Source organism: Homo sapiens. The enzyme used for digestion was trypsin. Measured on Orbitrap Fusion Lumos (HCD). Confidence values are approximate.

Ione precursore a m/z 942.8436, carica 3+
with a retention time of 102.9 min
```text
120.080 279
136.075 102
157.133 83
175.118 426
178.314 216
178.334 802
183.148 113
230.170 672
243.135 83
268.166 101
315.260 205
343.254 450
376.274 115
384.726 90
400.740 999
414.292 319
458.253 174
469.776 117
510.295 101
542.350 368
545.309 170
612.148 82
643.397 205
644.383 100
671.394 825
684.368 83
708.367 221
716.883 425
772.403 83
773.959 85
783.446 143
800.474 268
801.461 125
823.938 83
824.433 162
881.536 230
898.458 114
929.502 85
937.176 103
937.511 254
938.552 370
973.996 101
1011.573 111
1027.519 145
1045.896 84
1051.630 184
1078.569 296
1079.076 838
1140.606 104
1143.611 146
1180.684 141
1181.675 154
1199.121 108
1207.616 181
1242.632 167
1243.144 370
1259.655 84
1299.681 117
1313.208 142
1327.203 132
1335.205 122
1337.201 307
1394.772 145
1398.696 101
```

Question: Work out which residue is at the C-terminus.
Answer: Arginine, written R.

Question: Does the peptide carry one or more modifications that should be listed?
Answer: Yes. Modification list: a TMT 6/10/11-plex tag on the N-terminus.

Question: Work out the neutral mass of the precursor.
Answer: 2825.509 Da, the result of (m/z minus 1.00728) times 3.

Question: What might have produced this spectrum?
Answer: [TMT6plex]-LAQEPLGLEVDQFLEDVRLQER (99%)

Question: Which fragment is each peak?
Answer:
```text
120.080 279 imm F
136.075 102 unknown
157.133 83 unknown
175.118 426 y1
178.314 216 unknown
178.334 802 unknown
183.148 113 unknown
230.170 672 tag ion
243.135 83 internal LE
268.166 101 internal PLG
315.260 205 a1
343.254 450 b1
376.274 115 unknown
384.726 90 unknown
400.740 999 y6(2+)
414.292 319 b2
458.253 174 y7(2+)
469.776 117 unknown
510.295 101 internal PLGLE
542.350 368 b3
545.309 170 y4
612.148 82 unknown
643.397 205 a4
644.383 100 unknown
671.394 825 b4
684.368 83 unknown
708.367 221 y11-17(2+)
716.883 425 y11(2+)
772.403 83 unknown
773.959 85 unknown
783.446 143 y6-17
800.474 268 y6
801.461 125 unknown
823.938 83 y13(2+)
824.433 162 y13(2+) iso1
881.536 230 b6
898.458 114 unknown
929.502 85 unknown
937.176 103 precursor-17(3+)
937.511 254 precursor-17(3+) iso1
938.552 370 b7
973.996 101 unknown
1011.573 111 unknown
1027.519 145 y8-17
1045.896 84 unknown
1051.630 184 b8
1078.569 296 y18(2+)
1079.076 838 unknown
1140.606 104 y9-17
1143.611 146 unknown
1180.684 141 b9
1181.675 154 unknown
1199.121 108 unknown
1207.616 181 unknown
1242.632 167 y21(2+)
1243.144 370 y21(2+) iso1
1259.655 84 unknown
1299.681 117 unknown
1313.208 142 unknown
1327.203 132 unknown
1335.205 122 unknown
1337.201 307 unknown
1394.772 145 b11
1398.696 101 unknown
```